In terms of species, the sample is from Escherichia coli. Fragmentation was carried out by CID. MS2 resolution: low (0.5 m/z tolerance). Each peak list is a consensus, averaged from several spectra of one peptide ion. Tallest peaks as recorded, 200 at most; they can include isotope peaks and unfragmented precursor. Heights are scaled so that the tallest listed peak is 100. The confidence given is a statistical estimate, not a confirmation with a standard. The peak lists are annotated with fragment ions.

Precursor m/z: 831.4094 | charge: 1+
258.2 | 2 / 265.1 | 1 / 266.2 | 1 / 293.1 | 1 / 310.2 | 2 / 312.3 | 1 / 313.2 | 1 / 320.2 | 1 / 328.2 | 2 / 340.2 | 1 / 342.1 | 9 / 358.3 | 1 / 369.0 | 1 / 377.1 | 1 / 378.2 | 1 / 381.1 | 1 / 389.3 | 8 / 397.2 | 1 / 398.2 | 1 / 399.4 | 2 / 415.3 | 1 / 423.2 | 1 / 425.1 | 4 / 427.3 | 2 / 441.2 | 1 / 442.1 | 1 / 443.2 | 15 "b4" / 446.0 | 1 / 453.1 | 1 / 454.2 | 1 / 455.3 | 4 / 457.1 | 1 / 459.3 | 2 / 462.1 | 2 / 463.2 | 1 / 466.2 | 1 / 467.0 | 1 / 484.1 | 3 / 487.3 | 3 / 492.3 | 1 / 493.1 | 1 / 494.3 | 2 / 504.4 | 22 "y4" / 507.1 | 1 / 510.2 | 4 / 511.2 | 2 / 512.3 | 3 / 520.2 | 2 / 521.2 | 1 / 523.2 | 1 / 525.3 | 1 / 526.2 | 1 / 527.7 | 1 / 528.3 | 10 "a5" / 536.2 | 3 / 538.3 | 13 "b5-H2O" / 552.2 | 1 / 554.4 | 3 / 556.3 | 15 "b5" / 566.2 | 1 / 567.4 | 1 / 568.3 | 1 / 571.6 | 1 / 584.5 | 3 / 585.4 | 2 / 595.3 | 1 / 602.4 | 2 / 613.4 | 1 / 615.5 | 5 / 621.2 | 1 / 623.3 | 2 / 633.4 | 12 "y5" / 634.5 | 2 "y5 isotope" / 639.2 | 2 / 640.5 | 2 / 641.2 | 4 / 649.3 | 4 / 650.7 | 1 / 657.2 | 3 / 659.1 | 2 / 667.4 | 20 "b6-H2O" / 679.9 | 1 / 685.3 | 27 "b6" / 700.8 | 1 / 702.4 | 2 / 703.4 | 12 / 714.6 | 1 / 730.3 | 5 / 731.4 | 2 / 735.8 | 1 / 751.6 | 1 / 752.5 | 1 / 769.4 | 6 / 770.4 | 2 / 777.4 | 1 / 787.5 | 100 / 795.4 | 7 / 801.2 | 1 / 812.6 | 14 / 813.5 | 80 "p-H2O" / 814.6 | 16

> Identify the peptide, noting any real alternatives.
TPEDIEK
How sure: high

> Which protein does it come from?
Methionine aminopeptidase (map, P0AE18), residues 7 to 13.

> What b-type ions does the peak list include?
b4, b5 and b6.